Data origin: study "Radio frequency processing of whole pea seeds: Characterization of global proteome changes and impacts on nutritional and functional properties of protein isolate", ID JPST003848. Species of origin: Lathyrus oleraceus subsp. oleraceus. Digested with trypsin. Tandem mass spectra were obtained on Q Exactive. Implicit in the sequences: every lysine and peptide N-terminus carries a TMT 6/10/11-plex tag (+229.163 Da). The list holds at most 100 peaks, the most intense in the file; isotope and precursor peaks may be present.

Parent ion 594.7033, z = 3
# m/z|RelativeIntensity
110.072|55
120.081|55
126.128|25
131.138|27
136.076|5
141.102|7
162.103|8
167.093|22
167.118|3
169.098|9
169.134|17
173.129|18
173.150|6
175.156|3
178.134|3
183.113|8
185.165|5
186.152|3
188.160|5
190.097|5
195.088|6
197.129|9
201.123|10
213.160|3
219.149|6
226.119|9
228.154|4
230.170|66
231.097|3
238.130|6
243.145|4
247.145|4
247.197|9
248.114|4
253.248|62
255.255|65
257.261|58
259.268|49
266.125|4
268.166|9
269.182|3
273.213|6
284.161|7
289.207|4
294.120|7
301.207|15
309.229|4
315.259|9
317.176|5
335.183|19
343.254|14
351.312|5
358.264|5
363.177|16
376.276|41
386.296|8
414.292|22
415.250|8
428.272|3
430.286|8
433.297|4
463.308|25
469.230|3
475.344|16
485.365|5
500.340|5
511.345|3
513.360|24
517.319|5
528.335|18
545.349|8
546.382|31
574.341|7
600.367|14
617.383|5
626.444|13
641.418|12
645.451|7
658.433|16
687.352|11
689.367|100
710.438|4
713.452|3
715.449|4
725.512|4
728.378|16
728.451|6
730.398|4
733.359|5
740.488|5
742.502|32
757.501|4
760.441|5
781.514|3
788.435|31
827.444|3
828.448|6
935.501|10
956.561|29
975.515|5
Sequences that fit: {"QGIISLDILHSK": "99%"}
Formula: C75[13C]8H142N18[15N]2O22; Error: +3.6 ppm; Share of listed intensity explained: 24%; Cleavages seen: 9 of 11; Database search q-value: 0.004; Neutral mass: 1781.088 Da
Peaks accounted for: Imm-H at 110.072, tag reporter at 126.128, tag reporter at 131.138, intact tag at 230.170, y(1)-H2O+ at 358.264, y(1)+ at 376.276, b(2)+ at 415.250, y(2)+ at 463.308, a(3)+ at 500.340, b(3)+ at 528.335, y(3)+ at 600.367, b(4)+ at 641.418, b(5)-H2O+ at 710.438, y(4)+ at 713.452, b(5)+ at 728.451, b(7)+ at 956.561